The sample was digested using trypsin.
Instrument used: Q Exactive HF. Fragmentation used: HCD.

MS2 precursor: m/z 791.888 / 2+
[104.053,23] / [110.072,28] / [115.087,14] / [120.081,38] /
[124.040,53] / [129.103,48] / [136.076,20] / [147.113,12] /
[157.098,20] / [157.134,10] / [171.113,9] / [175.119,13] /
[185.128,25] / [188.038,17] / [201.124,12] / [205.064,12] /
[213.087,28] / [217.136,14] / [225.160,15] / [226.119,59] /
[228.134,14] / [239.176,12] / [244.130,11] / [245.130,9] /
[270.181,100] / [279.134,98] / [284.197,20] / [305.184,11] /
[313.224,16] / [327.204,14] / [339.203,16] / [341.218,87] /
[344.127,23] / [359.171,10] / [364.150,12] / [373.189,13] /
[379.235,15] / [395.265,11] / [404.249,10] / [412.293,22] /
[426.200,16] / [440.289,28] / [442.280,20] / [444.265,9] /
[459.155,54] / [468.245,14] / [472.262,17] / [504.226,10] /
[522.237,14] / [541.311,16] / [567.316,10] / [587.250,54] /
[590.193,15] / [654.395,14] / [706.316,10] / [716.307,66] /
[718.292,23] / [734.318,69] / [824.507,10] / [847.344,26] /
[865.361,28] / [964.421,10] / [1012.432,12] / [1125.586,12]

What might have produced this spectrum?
{"GVLAVMPDMDKFPY": 0.99}

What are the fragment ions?
y2 = 279.134, y3 = 426.200, y8 = 1012.432, b2 = 157.098, b3 = 270.181, b4 = 341.218, b5 = 440.289, a2 = 129.103, a4 = 313.224, a5 = 412.293, int VLA = 284.197, int MPD = 344.127, int PDMD = 459.155, int MDKF = 522.237, int PDMDK = 587.250, int PDMDKF = 734.318, imm M = 104.053, imm F = 120.081, imm Y = 136.076

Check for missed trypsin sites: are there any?
The peptide has 1, after K11.

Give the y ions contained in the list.
y2, y3 and y8.

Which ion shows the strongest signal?
m/z 270.181 corresponds to b3, i.e. the first 3 residues (GVL), charge 1+.

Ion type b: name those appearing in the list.
b2, b3, b4 and b5.